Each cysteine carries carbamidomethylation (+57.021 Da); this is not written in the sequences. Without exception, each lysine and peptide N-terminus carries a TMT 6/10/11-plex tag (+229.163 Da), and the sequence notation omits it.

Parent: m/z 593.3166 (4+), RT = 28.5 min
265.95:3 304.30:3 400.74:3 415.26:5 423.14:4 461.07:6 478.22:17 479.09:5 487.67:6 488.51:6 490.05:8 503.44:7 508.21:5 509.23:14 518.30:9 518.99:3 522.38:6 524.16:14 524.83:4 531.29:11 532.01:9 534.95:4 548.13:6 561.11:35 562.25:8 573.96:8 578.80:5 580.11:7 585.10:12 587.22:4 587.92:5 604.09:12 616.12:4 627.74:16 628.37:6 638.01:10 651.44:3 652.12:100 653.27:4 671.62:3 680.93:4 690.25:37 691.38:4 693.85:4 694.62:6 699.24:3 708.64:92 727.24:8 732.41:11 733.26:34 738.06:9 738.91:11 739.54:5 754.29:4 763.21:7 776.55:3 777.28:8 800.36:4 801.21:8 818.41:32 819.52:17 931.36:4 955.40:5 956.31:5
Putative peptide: EKEESIQLHQEAWER [50%] / EKEESLQLHQEAWER [50%]
The I/L forms fit the peaks equally well.
Labelled peaks under the best match: y7(2+) at 478.22 | y3 at 490.05 | y12(3+) at 509.23 | b9(3+) at 518.30 | b5(2+) at 531.29 | y4 at 561.11 | y4 M+1 at 562.25 | b11(3+) at 604.09 | b12(3+) at 627.74 | b7(2+) at 652.12 | y5 at 690.25 | y5 M+1 at 691.38 | b8(2+) at 708.64 | y6 at 818.41 | y6 M+1 at 819.52 | y7 at 955.40

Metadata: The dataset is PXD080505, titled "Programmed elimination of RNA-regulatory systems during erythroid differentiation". Organisms in this study: Homo sapiens and Mus musculus. Sample conditions: material: sorted blood reticulocytes; method: TMT multiplexed, SPS-MS3 with FAIMS; fraction: BPRP fraction 08. The digest was prepared with trypsin. The peptide ions were fragmented by CID. Low-resolution MS/MS; allow 0.5 m/z on fragment masses.